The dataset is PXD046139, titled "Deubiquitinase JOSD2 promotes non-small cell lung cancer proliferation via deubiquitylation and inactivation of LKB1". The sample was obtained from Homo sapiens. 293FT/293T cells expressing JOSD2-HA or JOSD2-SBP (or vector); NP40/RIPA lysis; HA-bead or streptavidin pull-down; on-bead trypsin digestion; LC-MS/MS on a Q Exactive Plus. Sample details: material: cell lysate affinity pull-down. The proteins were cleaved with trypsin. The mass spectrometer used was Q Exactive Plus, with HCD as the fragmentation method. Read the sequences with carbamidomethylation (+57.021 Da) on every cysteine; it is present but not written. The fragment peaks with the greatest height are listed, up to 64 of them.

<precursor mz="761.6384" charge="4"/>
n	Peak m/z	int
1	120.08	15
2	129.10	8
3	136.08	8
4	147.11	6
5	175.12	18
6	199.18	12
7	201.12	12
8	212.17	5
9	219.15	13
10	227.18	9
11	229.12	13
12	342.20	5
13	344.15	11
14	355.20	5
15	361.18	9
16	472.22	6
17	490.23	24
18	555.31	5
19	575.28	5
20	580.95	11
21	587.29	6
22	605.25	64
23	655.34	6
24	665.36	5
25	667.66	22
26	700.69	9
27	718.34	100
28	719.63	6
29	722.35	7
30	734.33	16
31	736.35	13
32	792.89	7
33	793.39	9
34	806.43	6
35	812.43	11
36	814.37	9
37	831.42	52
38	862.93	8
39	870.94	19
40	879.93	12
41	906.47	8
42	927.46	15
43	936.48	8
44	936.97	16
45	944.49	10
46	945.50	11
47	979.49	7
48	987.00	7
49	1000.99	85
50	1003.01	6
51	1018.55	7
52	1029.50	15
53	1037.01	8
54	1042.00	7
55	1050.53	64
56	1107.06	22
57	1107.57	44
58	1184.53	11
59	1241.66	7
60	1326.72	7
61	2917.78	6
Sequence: LIDHLHNCPSFHLSSIEVLILDEADR, confident
Calculated monoisotopic mass: 3042.5233 Da; Explained intensity: 70%; Backbone bonds with an ion: 13 of 25; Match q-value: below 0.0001; Protein's organism: Homo sapiens; Precursor neutral mass: 3042.524 Da
Explained peaks:
mz,ion
120.08,immonium F
175.12,y1
199.18,a2
201.12,int(LS)
227.18,b2
229.12,int(ID)
342.20,b3
361.18,y3
472.22,y4-H2O
490.23,y4
605.25,y5
667.66,b17+++
700.69,b18+++
718.34,y6
736.35,b12++
792.89,b13++
793.39,b13++ isotope
831.42,y7
879.93,b15++
927.46,b16-H2O++
944.49,y8
945.50,y8 isotope
1000.99,b17++
1042.00,b18-NH3++
1050.53,b18++
1107.06,b19++
1107.57,b19++ isotope